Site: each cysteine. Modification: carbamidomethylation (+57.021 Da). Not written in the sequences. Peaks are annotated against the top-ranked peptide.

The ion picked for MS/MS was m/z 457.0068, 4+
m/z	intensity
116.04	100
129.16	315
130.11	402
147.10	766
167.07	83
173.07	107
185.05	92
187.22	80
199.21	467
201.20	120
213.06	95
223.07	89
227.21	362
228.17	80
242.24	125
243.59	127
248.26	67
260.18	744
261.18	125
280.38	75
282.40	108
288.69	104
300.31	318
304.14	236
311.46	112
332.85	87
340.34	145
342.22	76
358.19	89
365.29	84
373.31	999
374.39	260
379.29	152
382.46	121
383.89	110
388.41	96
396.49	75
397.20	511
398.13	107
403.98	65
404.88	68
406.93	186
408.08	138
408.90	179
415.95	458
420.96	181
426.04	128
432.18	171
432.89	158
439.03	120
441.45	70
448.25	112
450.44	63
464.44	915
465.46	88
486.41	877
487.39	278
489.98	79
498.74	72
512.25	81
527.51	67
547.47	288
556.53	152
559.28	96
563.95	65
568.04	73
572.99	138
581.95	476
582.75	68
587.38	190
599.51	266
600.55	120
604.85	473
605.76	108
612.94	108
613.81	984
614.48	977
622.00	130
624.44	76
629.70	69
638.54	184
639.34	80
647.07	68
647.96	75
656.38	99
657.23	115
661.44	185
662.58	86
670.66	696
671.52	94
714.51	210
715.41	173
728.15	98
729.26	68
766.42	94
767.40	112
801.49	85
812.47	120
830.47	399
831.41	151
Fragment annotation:
147.10  y1
260.18  y2
373.31  y3
187.22  y3^2+
486.41  y4
599.51  y5
300.31  y5^2+
714.51  y6
801.49  y7
304.14  b2
201.20  b3^2+
587.38  b4
830.47  b6
415.95  b6^2+
464.44  b7^2+
556.53  b9^2+
613.81  b10^2+
670.66  b11^2+
129.16  y1-H2O
242.24  y2-H2O
604.85  b10-H2O^2+
374.39  y3 M+1
487.39  y4 M+1
600.55  y5 M+1
831.41  b6 M+1
Interpretation: M[Oxidation]RPWKDPPSDLLLLK
How sure: 99%
Lower-ranked matches: n/a
Calculated mass: 1823.9968 Da
Bonds covered: 12 of 14
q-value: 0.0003
From protein: Coagulation factor V (F5, P12259)
Location: 921-935
Protein's organism: Homo sapiens
Measured neutral mass: 1823.998 Da
Order not shown by the fragments: M1-R2, K5-D6

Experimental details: The sample derives from Homo sapiens. Sample details: material: neuron-derived exosomes from blood plasma; clinical group: Parkinson disease; extract: L1CAM immunocapture, S-trap tryptic digest. Digested with trypsin. Mass spectrometer Orbitrap Fusion, fragmentation HCD. Fragment masses are of low resolution, good to about 0.5 m/z.